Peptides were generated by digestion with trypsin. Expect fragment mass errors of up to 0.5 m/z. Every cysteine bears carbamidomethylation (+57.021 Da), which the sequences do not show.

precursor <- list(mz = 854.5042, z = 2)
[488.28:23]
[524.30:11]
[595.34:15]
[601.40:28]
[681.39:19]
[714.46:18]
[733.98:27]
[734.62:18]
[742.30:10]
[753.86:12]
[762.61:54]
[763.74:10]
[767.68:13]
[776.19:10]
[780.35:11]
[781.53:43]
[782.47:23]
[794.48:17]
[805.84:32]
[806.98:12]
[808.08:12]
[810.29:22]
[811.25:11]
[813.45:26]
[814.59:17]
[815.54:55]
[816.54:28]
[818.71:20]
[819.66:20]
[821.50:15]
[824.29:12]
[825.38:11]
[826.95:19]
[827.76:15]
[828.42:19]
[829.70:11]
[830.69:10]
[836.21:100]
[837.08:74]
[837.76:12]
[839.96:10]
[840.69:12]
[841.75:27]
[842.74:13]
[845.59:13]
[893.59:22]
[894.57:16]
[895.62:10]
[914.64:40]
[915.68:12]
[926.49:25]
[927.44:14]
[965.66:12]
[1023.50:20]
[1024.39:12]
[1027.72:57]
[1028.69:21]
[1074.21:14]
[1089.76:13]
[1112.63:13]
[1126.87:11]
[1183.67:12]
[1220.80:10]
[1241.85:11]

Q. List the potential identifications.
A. AIGPQDVLVTLLNNLK (99%)

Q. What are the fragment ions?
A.
488.28: y4
601.40: y5
714.46: y6
815.54: y7
914.64: y8
1027.72: y9
1126.87: y10
1241.85: y11
733.98: y13++
762.61: y14++
681.39: b7
794.48: b8
893.59: b9
1220.80: b12
1089.76: b11-H2O
845.59: precursor-H2O++
816.54: y7 M+1
894.57: b9 M+1
915.68: y8 M+1
1028.69: y9 M+1

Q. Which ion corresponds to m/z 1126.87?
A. m/z: 1126.87 | Ion: y10 | Description: the last 10 residues (VLVTLLNNLK), charge 1+

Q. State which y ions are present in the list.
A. y4, y5, y6, y7, y8, y9, y10, y11, y13 and y14.

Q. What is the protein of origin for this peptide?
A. Uncharacterized protein (CHLRE_12g494100v5, A0A2K3D1T9), residues 1089 to 1104.